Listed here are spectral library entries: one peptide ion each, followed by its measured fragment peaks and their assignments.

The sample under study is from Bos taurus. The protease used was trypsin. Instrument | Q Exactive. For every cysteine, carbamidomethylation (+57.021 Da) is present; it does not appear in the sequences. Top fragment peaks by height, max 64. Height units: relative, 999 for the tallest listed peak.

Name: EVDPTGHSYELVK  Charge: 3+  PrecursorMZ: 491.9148
102.056 75 a1
110.072 77 imm H
120.082 273
129.103 282 y1-H2O
130.087 161 y1-NH3
133.044 52
136.076 51 imm Y
138.092 53
147.114 291 y1
155.119 39
156.103 45
159.092 43
171.114 71 PT-CO internal
175.120 50
183.114 999
185.093 93 DP-CO internal
185.166 78
199.109 40 PT internal
201.124 701 a2
204.135 42
211.109 322 b2-H2O
213.088 47 DP internal
229.119 113 b2
246.182 103 y2
249.124 58
277.120 119
292.134 106
302.312 45
305.183 78
326.136 93 b3-H2O
347.205 110
358.178 43
359.267 61 y3
371.531 41
377.534 195 y10^3
393.190 43 PTGH internal
438.237 71 y7^2
443.210 40
466.747 95 y8^2
473.278 92
473.314 134
478.246 254
480.223 48 PTGHS internal
508.266 71 y9-H2O^2
517.271 205 y9^2
521.259 161
556.793 62 y10-H2O^2
565.798 519 y10^2
607.289 196
623.311 216 y11^2
634.343 61 y5-NH3
651.374 55 y5
738.406 170 y6
739.322 71
754.358 329
772.329 57
838.391 43
875.466 66 y7
885.413 86
887.356 59
932.487 142 y8
984.484 45
1000.440 76
1033.535 86 y9
Confidence in the match: very strong

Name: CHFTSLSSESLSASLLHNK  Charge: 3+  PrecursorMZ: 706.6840
102.056 107 imm E
110.072 111 imm H
173.129 116
201.124 92
261.157 188 y2
286.105 108
298.098 285 b2
302.308 137
312.692 111 y5^2
313.194 121
314.147 92
325.701 223
368.227 129
381.235 192
381.737 275
394.243 132
394.744 242
398.216 353 y3
407.752 98
417.198 131 LSSE internal
436.769 117
437.271 119
444.190 93
445.167 106 b3
445.193 185
449.777 224
450.279 271
453.780 99
454.282 152
461.216 159
462.220 271
462.785 440
463.287 874
496.808 98
505.311 232
505.814 450
511.301 192 y4
530.283 236
547.309 179
558.277 234
575.304 319
603.372 105
603.874 115
611.871 98
612.376 154
624.384 114 y5
645.899 203
654.398 324
663.403 94
663.878 141
688.424 234
696.924 999
711.418 296 y6
728.322 96 b6-H2O
746.332 127 b6
782.455 290 y7
815.354 108 b7-H2O
833.363 191 b7
869.487 720 y8
902.386 97 b8-H2O
982.572 142 y9
1069.605 185 y10
1118.462 230 b10-H2O
1136.472 162 b10
Confidence in the match: very strong

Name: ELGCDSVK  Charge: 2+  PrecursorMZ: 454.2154
101.072 91
102.056 31 a1
110.072 44
120.082 667
129.067 44
129.103 204 y1-H2O
130.087 92 y1-NH3
133.044 38 imm C(cam)
136.076 234
143.119 33
147.113 180 y1
175.120 149
185.166 26
187.145 999
197.129 412
201.034 25
201.728 28
201.738 39
201.743 57
210.026 33
215.140 451 a2
218.060 41
219.114 45
225.124 141 b2-H2O
233.166 376
240.099 43
243.135 41 b2
246.182 39 y2
249.161 30
261.157 53
261.161 37
267.117 43
299.173 49
302.313 84
304.640 33 y5^2
312.179 26
327.168 28
333.087 26 GCD internal
333.215 70 y3
347.162 39
368.158 28
371.206 26
372.189 48
378.204 40
389.216 46
399.211 186
402.109 27
403.704 23
420.120 31 GCDS internal
448.242 187 y4
500.247 44
510.257 51
517.275 38
530.253 306
608.273 79 y5
628.307 70
646.318 280
665.295 579 y6
676.289 47
693.316 824
697.318 26
759.402 114
778.381 29 y7
806.400 29
Confidence in the match: very strong

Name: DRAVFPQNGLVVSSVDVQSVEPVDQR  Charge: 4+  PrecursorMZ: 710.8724
101.072 68 imm Q
159.114 92 VS-CO internal
171.150 65
187.109 156 VS internal
215.104 63 VD internal
221.129 69
226.120 104 PQ internal
256.130 82
302.136 80 SVD internal
302.308 96
303.179 527 y2
307.668 154 y5^2
389.168 133 SSVD internal
397.185 80 PQNG internal
418.206 115 y3
439.942 160
442.243 183 b4
448.948 74
464.738 63 b8^2
470.226 74
476.965 127
485.637 84
485.971 125
488.237 145
493.248 533 b9^2
522.659 69
522.994 129
531.665 95
534.335 71
535.793 74
540.003 66
540.338 96
549.791 161 b10^2
560.017 89
562.350 82
562.686 191
568.354 320
568.689 746
587.306 88
589.312 647 b5
596.706 62
597.039 220
599.325 142 b11^2
614.328 999 y5
648.858 68 b12^2
676.092 68
682.094 70
701.443 337
701.692 84
704.444 269
705.947 94
706.196 167
706.446 199
743.371 619 y6
814.424 201 b7
842.440 253 y7
929.472 534 y8
985.489 417 b9
1040.513 62 y9-NH3
1057.532 258 y9
1098.573 359 b10
1156.601 77 y10
1197.642 152 b11
1271.628 130 y11
Confidence in the match: very strong